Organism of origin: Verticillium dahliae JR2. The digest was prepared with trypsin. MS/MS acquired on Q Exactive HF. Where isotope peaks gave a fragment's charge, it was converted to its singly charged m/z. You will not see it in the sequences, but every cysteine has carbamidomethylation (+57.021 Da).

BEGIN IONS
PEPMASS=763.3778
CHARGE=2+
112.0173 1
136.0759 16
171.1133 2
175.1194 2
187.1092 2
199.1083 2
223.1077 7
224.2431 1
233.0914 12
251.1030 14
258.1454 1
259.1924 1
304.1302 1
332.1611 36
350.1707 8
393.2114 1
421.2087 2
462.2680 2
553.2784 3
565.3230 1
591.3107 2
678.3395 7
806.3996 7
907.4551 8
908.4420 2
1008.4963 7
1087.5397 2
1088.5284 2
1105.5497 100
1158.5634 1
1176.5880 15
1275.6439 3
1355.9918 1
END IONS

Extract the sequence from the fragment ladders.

Precursor record: m/z 763.3778 | charge 2+ | neutral mass 1524.741 Da.

y series read C-terminus first; origin at water plus a proton (19.018):
y1 175.1194: +156.1016 = R
y? 462.2680: +287.1486 = perhaps M + R (order unknown)
y? 591.3107: +129.0427 = E
y? 678.3395: +87.0288 = S
y? 806.3996: +128.0601 = Q
y? 907.4551: +101.0555 = T
y? 1008.4963: +101.0412 = T
y? 1105.5497: +97.0534 = P
y? 1176.5880: +71.0383 = A
y? 1275.6439: +99.0559 = V
Last y ion to MH+: 250.10 = perhaps S + Y (order unknown)

b-ion ladder, read starting at the N-terminus, from a single proton (1.007):
b2 251.1030: +250.0957 = perhaps S + Y (order unknown)
b3 350.1707: +99.0677 = V
b4 421.2087: +71.0380 = A

Partial sequence: <250.0957>VAPTTQSE<287.1486>R.

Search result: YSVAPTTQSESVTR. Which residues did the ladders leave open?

- YS: calculated 250.095, observed 250.0957
- SVT: calculated 287.148, observed 287.1486
The whole peptide comes to 1524.742 Da, against 1524.741 measured.

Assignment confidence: confident
Peak assignments: Imm-Y at 136.0759 | int. VA at 171.1133 | y1 at 175.1194 | int. SV at 187.1092 | int. PT at 199.1083 | a2 at 223.1077 | b2-H2O at 233.0914 | b2 at 251.1030 | int. SVA at 258.1454 | b3-H2O at 332.1611 | b3 at 350.1707 | a4 at 393.2114 | b4 at 421.2087 | y4 at 462.2680 | y10++ at 553.2784 | y5 at 591.3107 | y6 at 678.3395 | y7 at 806.3996 | y8 at 907.4551 | y9 at 1008.4963 | y10-H2O at 1087.5397 | y10-NH3 at 1088.5284 | y10 at 1105.5497 | y11 at 1176.5880 | y12 at 1275.6439